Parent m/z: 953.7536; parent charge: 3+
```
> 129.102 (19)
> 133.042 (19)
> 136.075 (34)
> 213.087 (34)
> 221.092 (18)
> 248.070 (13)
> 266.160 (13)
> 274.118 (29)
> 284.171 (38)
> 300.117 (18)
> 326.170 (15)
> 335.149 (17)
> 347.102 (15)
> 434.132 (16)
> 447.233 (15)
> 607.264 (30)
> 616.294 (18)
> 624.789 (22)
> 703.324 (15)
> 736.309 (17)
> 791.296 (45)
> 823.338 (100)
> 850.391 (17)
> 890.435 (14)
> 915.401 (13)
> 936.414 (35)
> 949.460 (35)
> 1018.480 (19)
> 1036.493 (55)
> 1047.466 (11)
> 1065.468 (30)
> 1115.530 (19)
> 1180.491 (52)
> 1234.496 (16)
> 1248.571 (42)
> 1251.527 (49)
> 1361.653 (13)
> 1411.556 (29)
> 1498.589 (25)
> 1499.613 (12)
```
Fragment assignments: y6 823.338 | b10 1036.493 | y9 1180.491 | y10 1251.527 | b12 1248.571 | y2 284.171 | b9 949.460 | y7 936.414 | Y immonium 136.075 | int(PD) 213.087 | y8 1065.468 | y11 1411.556 | y12 1498.589 | b12++ 624.789 | b11-H2O 1115.530 | C(cam) immonium 133.042 | y1-H2O 129.102 | b10-H2O 1018.480 | b2 221.092 | int(SPD) 300.117 | b8 850.391 | y5 736.309 | int(SC[Carbamidomethyl]AD) 434.132 | y10-NH3 1234.496 | y3 447.233 | int(PDL) 326.170 | int(C[Carbamidomethyl]AD) 347.102 | y2-H2O 266.160 | int(SC[Carbamidomethyl]) 248.070 | b13 1361.653
Suggested sequence: YGISGEKDVSPDLSC[Carbamidomethyl]ADEISEC[Carbamidomethyl]YHK (0.99)
Modified residues: carbamidomethylation on C15 and carbamidomethylation on C22; Elemental formula: C120H183N31O46S2; Calculated mass: 2858.2375 Da; Intensity explained: 81%; From protein: Chloride channel CLIC-like protein 1 (CLCC1, Q96S66); Precursor neutral mass: 2858.239 Da; Order not shown by the fragments: Y1-G2, I3-D8, P11-D12, E21-C22, H24-K25

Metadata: The sample material stems from Homo sapiens. Recorded for this sample: clinical group: histologically normal; time: fetal; material: heart; extract: basic reversed-phase peptide fractionation; method: basic reversed-phase fractionation, LTQ Orbitrap Elite; fraction: 12. The digestion used trypsin. Ion dissociation was performed by HCD.